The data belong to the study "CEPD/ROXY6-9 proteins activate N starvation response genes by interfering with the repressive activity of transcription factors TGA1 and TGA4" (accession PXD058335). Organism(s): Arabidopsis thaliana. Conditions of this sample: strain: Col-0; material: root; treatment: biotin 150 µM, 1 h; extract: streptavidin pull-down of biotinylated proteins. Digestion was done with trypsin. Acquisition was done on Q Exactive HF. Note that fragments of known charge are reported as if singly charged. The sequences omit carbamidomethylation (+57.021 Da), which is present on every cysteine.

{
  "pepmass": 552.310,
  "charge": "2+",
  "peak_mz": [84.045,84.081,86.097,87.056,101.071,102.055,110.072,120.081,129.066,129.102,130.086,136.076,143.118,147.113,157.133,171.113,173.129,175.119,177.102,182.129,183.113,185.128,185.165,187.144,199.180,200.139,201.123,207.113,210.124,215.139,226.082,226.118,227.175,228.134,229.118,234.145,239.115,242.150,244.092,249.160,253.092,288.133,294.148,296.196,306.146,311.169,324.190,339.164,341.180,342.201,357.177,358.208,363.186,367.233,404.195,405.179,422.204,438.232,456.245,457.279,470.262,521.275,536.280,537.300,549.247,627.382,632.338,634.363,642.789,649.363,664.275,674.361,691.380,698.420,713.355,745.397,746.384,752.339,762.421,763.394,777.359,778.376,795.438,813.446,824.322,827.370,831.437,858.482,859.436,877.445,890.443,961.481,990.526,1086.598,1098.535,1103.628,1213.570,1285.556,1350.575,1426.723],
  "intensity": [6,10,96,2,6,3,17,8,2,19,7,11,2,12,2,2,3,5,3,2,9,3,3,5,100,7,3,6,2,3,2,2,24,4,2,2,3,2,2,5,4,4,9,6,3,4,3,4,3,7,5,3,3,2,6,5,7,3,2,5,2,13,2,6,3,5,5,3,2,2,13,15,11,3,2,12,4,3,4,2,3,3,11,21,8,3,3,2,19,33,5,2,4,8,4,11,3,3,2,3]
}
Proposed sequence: LIS[+27.9949]AGIVQM[+15.9949]K, 90%
Mods: formylation on S3 and oxidation on M9; Formula: C48H86N12O15S; Calculated mass: 1102.6056 Da; Share of listed intensity explained: 66%; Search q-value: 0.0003; Observed mass: 1102.605 Da
Ion assignments:
mz,ion
84.045,Q-NH3 immonium
84.081,K-NH3 immonium
86.097,L/I immonium
101.071,Q immonium
129.066,int(AG)
129.102,y_1-H2O
130.086,y_1-NH3
143.118,int(GI-CO)
147.113,y_1
171.113,int(GI)
199.180,a_2
200.139,int(VQ-CO)
201.123,int(IS[+27.9949]-CO)
226.082,int(S[+27.9949]AG-H2O)
227.175,b_2
228.134,int(VQ)
229.118,int(IS[+27.9949])
242.150,int(AGI)
244.092,int(S[+27.9949]AG)
294.148,y_2
324.190,b_3-H2O
342.201,b_3
357.177,int(IS[+27.9949]AG)
358.208,y_3-CH4SO
404.195,y_3-H2O
405.179,y_3-NH3
422.204,y_3
457.279,y_4-CH4SO
470.262,b_5
521.275,y_4
627.382,y_6-CH4SO
634.363,y_5
674.361,y_6-NH3
691.380,y_6
698.420,y_7-CH4SO
745.397,y_7-NH3
762.421,y_7
813.446,y_8-CH4SO
859.436,y_8-H2O
877.445,y_8
990.526,y_9